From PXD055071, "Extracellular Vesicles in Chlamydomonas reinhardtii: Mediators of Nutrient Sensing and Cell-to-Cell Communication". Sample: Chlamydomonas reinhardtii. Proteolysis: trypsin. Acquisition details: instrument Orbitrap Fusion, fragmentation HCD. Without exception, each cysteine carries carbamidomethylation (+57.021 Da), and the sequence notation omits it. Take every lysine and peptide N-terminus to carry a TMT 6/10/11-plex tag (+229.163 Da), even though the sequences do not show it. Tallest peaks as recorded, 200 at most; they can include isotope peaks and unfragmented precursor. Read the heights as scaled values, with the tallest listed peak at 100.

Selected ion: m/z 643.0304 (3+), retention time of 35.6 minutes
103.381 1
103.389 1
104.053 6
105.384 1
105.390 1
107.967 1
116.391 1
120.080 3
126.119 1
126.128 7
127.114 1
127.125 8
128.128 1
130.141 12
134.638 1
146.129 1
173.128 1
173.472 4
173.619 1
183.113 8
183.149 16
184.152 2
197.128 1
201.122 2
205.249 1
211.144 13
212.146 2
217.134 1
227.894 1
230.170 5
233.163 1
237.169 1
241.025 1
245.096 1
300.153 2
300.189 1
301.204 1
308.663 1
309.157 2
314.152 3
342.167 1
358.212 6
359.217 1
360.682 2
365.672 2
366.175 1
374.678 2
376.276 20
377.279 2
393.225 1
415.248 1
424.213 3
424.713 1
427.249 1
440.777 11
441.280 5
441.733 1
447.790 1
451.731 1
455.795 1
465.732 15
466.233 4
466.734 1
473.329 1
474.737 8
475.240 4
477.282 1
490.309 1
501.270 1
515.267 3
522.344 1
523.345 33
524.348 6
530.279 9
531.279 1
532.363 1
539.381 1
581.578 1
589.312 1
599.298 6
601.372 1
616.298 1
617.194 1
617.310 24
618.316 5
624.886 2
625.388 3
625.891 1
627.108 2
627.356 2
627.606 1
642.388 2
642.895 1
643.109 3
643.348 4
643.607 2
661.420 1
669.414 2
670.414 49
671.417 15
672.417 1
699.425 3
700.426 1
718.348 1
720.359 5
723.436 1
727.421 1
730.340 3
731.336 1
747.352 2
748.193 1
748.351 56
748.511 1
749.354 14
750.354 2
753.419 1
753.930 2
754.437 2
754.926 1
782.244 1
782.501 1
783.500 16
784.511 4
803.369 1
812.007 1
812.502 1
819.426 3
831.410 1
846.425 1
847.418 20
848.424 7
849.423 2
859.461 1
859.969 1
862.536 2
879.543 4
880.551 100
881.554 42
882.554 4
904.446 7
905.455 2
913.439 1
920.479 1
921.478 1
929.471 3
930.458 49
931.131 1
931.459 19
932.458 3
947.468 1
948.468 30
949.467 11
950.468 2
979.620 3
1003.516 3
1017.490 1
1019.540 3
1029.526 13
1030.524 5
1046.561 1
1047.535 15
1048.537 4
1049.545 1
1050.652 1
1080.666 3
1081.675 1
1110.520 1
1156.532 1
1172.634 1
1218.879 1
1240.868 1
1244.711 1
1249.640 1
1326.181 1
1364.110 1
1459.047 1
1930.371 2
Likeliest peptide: ANDSMVTVPLFFK
Est. probability: 99%
Elemental formula: C84[13C]8H145N17[15N]2O23S
Error: +0.2 ppm
Backbone bonds with an ion: 12 of 12
Protein match: Flagellar associated protein (CHLRE_02g077800v5, A0A2K3E0C1)
Organism: Chlamydomonas reinhardtii
Observed mass: 1926.069 Da
Explained peaks: 104.053 immonium M | 120.080 immonium F | 126.119 reporter | 126.128 reporter | 127.125 reporter | 128.128 reporter | 130.141 reporter | 173.128 int VT-CO | 183.113 int VT-H2O | 183.149 int PL-CO | 184.152 int PL-CO 13C | 197.128 int VP | 201.122 int VT | 211.144 int PL | 212.146 int PL 13C | 230.170 whole tag | 301.204 b1 | 358.212 int PLF | 359.217 int PLF 13C | 376.276 y1 | 377.279 y1 13C | 415.248 b2 | 440.777 y5^2 | 441.280 y5^2 13C | 490.309 y6^2 | 523.345 y2 | 524.348 y2 13C | 530.279 b3 | 531.279 b3 13C | 589.312 a4 | 599.298 b4-H2O | 617.310 b4 | 618.316 b4 13C | 670.414 y3 | 671.417 y3 13C | 672.417 y3 13C2 | 720.359 a5 | 730.340 b5-H2O | 748.351 b5 | 749.354 b5 13C | 750.354 b5 13C2 | 783.500 y4 | 819.426 a6 | 847.418 b6 | 848.424 b6 13C | 849.423 b6 13C2 | 880.551 y5 | 881.554 y5 13C | 882.554 y5 13C2 | 930.458 b7-H2O | 931.459 b7-H2O 13C | 932.458 b7-H2O 13C2 | 948.468 b7 | 949.467 b7 13C | 950.468 b7 13C2 | 979.620 y6 | 1019.540 a8 | 1029.526 b8-H2O | 1030.524 b8-H2O 13C | 1047.535 b8 | 1048.537 b8 13C | 1049.545 b8 13C2 | 1080.666 y7 | 1081.675 y7 13C